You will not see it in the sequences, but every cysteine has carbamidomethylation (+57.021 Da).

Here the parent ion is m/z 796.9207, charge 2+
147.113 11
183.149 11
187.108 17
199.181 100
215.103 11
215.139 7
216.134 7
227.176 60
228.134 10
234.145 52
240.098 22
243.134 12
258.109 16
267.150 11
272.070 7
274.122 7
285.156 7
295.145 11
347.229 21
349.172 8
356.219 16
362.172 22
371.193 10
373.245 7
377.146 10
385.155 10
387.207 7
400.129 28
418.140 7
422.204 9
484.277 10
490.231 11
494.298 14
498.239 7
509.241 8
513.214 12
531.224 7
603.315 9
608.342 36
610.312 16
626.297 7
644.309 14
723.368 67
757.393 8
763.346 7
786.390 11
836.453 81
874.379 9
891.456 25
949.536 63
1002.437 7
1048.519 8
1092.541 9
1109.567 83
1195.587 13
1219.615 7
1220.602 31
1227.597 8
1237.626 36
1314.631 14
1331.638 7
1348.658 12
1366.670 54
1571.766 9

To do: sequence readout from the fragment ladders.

Precursor: m/z 796.9207; charge: 2+; neutral mass: 1591.827 Da.

y fragments, read from the C-terminus, starting with one water and one proton (19.018):
y1 147.113: +128.095 = K
y2 234.145: +87.032 = S
y3 347.229: +113.084 = L/I
y4 494.298: +147.069 = F
y5 608.342: +114.044 = N
y6 723.368: +115.026 = D
y7 836.453: +113.085 = L/I
y8 949.536: +113.083 = L/I
y9 1109.567: +160.031 = C(+57.02)
y10 1237.626: +128.059 = Q
y11 1366.670: +129.044 = E
How far from the last y ion to MH+? 226.16 = possibly L/I + L/I

b fragments, read from the N-terminus, starting with one proton (1.007):
b2 227.176: +226.169 = possibly L/I + L/I
b3 356.219: +129.043 = E
b4 484.277: +128.058 = Q
b5 644.309: +160.032 = C(+57.02)
b6 757.393: +113.084 = L/I

From these steps alone: [226.169 Da]EQCLLDNFLSK. Mass does not tell L from I, so L stands for either.

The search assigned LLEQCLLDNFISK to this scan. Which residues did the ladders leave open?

LL accounts for the 226.169 gap (calc. 226.168).
The whole peptide comes to 1591.828 Da, against 1591.827 measured.

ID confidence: 99%
Fragment annotation:
| m/z | ion |
|---|---|
| 147.113 | y1 |
| 234.145 | y2 |
| 347.229 | y3 |
| 494.298 | y4 |
| 608.342 | y5 |
| 723.368 | y6 |
| 836.453 | y7 |
| 949.536 | y8 |
| 1109.567 | y9 |
| 1237.626 | y10 |
| 1366.670 | y11 |
| 227.176 | b2 |
| 356.219 | b3 |
| 484.277 | b4 |
| 644.309 | b5 |
| 757.393 | b6 |
| 216.134 | y2-H2O |
| 1092.541 | y9-NH3 |
| 1219.615 | y10-H2O |
| 1220.602 | y10-NH3 |
| 610.312 | y10-H2O++ |
| 1348.658 | y11-H2O |
| 626.297 | b5-H2O |
| 199.181 | a2 |
| 215.139 | int LE-CO |
| 240.098 | int EQ-H2O |
| 243.134 | int LE |
| 258.109 | int EQ |
| 274.122 | int CL |
| 371.193 | int LEQ |
| 377.146 | int DNF |
| 387.207 | int CLL |
| 400.129 | int EQC-H2O |
| 418.140 | int EQC |
| 490.231 | int LDNF |
| 531.224 | int LEQC |